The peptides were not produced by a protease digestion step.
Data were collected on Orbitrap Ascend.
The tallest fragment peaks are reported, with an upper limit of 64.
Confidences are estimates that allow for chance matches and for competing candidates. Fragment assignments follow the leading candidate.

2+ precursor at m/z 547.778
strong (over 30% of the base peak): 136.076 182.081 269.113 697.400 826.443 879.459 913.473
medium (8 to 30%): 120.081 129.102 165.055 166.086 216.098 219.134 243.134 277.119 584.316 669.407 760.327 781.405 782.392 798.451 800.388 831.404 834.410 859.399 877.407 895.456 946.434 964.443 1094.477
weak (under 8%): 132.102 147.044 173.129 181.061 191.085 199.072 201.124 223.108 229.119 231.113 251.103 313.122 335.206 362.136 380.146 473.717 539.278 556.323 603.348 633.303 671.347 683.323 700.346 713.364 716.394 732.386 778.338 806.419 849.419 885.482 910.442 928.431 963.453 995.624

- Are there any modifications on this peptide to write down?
  No, none to report.

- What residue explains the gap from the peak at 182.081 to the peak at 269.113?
  Between the peaks lies a gap of 87.032, matching serine (S), for which the residue mass is 87.032.

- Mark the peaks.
  136.076 = immonium Y | 182.081 = y1 | 243.134 = EL internal | 251.103 = y2-H2O | 269.113 = y2 | 380.146 = y3-H2O | 556.323 = a5 | 584.316 = b5 | 669.407 = a6 | 697.400 = b6 | 798.451 = a7 | 826.443 = b7 | 885.482 = a8 | 895.456 = b8-H2O | 913.473 = b8

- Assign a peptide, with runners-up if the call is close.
  GQRELIESY, probability 99%
Likely also present: EAYEREVSL (2+), giving 132.102 = y1 | 219.134 = y2 | 603.348 = y5 | 732.386 = y6 | 778.338 = b6 | 877.407 = b7 | 964.443 = b8